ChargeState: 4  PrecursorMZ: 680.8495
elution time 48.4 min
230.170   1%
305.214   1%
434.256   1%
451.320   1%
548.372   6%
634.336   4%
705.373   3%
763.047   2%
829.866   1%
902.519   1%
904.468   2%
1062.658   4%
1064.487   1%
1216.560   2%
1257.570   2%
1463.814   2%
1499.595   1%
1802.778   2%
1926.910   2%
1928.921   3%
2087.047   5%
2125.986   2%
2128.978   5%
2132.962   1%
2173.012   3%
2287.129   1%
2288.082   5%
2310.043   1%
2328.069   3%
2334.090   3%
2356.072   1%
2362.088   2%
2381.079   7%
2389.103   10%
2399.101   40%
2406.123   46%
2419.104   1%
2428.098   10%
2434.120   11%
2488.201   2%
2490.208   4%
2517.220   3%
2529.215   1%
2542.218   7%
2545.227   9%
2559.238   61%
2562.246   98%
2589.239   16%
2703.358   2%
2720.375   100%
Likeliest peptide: (+304.21)-EAEAQAAMEANSEGSLTRPK(+304.21), carrying a sodium ion in place of a proton (+21.982 Da) at an undetermined site (low)
Peak assignments:
* 2720.375 = parent
* 548.372 = y2
* 2087.047 = y17
* 634.336 = b3
* 1062.658 = y7
* 2173.012 = b18
* 705.373 = b4
* 1802.778 = b15
* 1257.570 = b9
* 1463.814 = y11
* 904.468 = b6
* 763.047 = y19(3+)
* 2287.129 = y19
* 434.256 = b1
* 451.320 = y1
* 305.214 = tag ion

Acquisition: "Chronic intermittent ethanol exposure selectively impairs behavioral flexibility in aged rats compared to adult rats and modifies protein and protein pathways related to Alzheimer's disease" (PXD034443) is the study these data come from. Sample organism: Rattus norvegicus. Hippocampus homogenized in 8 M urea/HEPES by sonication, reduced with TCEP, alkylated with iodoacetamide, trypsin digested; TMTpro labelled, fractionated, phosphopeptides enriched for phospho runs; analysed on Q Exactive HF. Sample details: material: hippocampus; time: aged (70 weeks old at start); tmt mix: ethanol gavage and water gavage rats; fraction: 15. The protease used was trypsin. Measured on Q Exactive HF.